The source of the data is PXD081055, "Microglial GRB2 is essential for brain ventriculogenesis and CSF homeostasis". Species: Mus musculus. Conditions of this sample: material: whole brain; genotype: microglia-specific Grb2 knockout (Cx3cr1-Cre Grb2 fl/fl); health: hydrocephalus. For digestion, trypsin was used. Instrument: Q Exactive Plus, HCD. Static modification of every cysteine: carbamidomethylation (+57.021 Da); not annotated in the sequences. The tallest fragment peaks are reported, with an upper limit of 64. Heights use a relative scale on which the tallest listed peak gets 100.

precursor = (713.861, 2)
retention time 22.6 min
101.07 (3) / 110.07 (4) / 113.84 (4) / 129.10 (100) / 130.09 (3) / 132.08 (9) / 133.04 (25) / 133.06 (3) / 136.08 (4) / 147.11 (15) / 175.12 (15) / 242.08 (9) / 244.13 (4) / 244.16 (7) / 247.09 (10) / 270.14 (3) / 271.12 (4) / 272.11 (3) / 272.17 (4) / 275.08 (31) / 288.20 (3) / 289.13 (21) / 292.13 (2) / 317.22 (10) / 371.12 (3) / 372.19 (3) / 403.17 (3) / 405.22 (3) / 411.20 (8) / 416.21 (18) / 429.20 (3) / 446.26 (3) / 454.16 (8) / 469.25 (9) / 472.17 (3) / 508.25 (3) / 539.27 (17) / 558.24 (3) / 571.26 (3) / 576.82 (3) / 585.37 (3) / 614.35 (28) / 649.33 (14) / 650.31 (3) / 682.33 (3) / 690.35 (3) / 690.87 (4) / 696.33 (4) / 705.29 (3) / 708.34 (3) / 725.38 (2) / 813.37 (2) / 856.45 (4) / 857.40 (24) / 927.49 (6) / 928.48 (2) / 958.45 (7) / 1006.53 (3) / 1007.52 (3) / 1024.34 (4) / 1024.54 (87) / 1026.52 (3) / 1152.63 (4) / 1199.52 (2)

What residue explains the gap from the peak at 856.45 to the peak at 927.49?
Taking the difference yields 71.04, in agreement with alanine (A), residue mass 71.04.

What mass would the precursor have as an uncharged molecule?
1425.707 Da, the result of (m/z minus 1.00728) times 2.

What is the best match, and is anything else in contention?
GGCKPANQPAEGLK
Certainty: 0.99

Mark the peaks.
[(101.07, "immonium Q"), (129.10, "y1-18"), (130.09, "y1-17"), (133.04, "immonium C(cam)"), (147.11, "y1"), (247.09, "a3"), (275.08, "b3"), (317.22, "y3"), (403.17, "b4"), (411.20, "internal-PANQ"), (446.26, "y4"), (508.25, "internal-PANQP"), (571.26, "b6"), (576.82, "y11(2+)"), (614.35, "y6"), (725.38, "y7-17"), (813.37, "b8"), (856.45, "y8"), (927.49, "y9"), (1006.53, "y10-18"), (1007.52, "y10-17"), (1024.54, "y10"), (1152.63, "y11")]

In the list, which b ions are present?
b3, b4, b6 and b8.

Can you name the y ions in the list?
y1, y3, y4, y6, y8, y9, y10 and y11.